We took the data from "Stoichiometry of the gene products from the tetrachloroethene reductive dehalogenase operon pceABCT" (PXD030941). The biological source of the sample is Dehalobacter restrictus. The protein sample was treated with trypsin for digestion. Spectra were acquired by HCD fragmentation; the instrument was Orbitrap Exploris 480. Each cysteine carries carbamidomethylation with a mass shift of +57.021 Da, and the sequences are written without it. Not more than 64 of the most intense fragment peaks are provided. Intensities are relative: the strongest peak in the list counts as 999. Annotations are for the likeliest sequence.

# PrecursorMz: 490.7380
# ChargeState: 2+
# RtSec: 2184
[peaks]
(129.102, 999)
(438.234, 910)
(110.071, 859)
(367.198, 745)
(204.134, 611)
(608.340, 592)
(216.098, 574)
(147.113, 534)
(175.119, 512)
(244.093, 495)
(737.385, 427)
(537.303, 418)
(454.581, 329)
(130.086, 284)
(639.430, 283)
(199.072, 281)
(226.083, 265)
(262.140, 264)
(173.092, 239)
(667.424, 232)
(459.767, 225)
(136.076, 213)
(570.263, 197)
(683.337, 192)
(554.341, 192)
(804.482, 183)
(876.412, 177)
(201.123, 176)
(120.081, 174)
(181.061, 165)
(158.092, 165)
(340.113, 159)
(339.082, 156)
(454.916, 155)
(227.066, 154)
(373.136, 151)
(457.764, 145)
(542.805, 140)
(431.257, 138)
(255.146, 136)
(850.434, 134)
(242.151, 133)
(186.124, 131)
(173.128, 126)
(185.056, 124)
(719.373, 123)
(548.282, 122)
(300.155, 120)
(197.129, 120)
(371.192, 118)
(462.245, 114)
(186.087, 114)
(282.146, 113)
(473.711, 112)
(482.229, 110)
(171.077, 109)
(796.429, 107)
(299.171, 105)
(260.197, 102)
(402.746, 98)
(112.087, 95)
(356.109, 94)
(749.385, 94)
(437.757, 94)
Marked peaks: 147.113 -> y1 +K, 204.134 -> y2 +G, 367.198 -> y3 +Y, 438.234 -> y4 +A, 537.303 -> y5 +V, 608.340 -> y6 +A, 737.385 -> y7 +E, 244.093 -> b2 +NE, 373.136 -> b3 +E, 129.102 -> y1-H2O, 130.086 -> y1-NH3, 186.124 -> y2-H2O, 719.373 -> y7-H2O, 226.083 -> b2-H2O, 227.066 -> b2-NH3, 356.109 -> b3-NH3, 216.098 -> a2, 482.229 -> prec-NH3^2, 242.151 -> internal AVA, 282.146 -> internal EAV-H2O, 300.155 -> internal EAV, 371.192 -> internal EAVA, 136.076 -> Imm-Y
Candidate peptides:
* NEEAVAYGK (prob. 99%)
PTMs: none
Molecular formula: C42H65N11O16
Calculated mass: 979.4611 Da
Explained intensity: 52%
Cleavages seen: 7 of 8
Protein: Sulfide/dihydroorotate dehydrogenase-like FAD/NAD-binding protein (GQ588_06905, A0A857DI46)
Species: Dehalobacter restrictus
Order taken from the database: N1-E2